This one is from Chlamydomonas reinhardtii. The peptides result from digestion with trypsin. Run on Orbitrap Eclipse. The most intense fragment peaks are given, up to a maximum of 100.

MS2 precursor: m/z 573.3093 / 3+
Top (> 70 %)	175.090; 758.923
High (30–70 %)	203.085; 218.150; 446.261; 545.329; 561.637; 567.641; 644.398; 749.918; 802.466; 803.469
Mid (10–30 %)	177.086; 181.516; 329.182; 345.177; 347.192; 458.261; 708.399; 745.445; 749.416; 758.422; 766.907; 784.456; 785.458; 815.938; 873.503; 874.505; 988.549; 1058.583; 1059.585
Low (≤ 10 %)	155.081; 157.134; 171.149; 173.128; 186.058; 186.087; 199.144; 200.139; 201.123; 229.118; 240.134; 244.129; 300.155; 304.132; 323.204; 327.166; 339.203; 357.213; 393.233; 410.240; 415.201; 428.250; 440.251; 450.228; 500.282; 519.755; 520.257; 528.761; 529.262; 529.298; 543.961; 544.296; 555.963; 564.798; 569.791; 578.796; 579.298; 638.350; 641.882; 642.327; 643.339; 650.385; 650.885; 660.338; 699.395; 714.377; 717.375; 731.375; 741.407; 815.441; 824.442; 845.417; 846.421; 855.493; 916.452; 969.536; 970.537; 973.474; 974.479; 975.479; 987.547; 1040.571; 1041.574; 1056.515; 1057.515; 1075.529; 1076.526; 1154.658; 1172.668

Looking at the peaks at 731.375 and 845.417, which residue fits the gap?
gap=114.042; residue=asparagine (N); residue mass=114.043

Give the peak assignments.
y2 +AK: 218.150
y3 +E: 347.192
y4 +V: 446.261
y5 +V: 545.329
y6 +V: 644.398
y7 +T: 745.445
y8 +G: 802.466
y9 +A: 873.503
y10 +N: 987.547
y11 +A: 1058.583
y13²⁺ +KI: 650.385
y15²⁺ +TD: 758.422
b2 +AM: 203.085
b3 +T: 304.132
b6 +DKI: 660.338
b7 +A: 731.375
b8 +N: 845.417
b9 +A: 916.452
b10 +G: 973.474
y2-H2O: 200.139
y2-NH3: 201.123
y3-H2O: 329.182
y4-H2O: 428.250
y8-H2O: 784.456
y9-H2O: 855.493
y10-H2O: 969.536
y11-H2O: 1040.571
y15-H2O²⁺: 749.416
b6-H2O: 642.327
b11-H2O: 1056.515
b11-H2O²⁺: 528.761
a2: 175.090
int VV-CO: 171.149
int AN: 186.087
int VV: 199.144
int VE: 229.118
int DK: 244.129
int VEA: 300.155
int TDK-H2O: 327.166
int TDK: 345.177
int DKI: 357.213
int TDKI: 458.261
y13²⁺ isotope: 650.885
y9 isotope: 874.505
b10 isotope: 974.479
b10 2nd isotope: 975.479

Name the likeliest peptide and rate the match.
AMTDKIANAGTVVVEAK
Confidence: 99%

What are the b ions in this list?
b2, b3, b6, b7, b8, b9 and b10.

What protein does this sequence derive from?
malate dehydrogenase (MDH2, P93106), residues 237 to 253.

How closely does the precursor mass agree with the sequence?
Taking 573.3100 as the calculated m/z, the error equals -1.1 ppm.

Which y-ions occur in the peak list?
y2, y3, y4, y5, y6, y7, y8, y9, y10, y11, y13 and y15.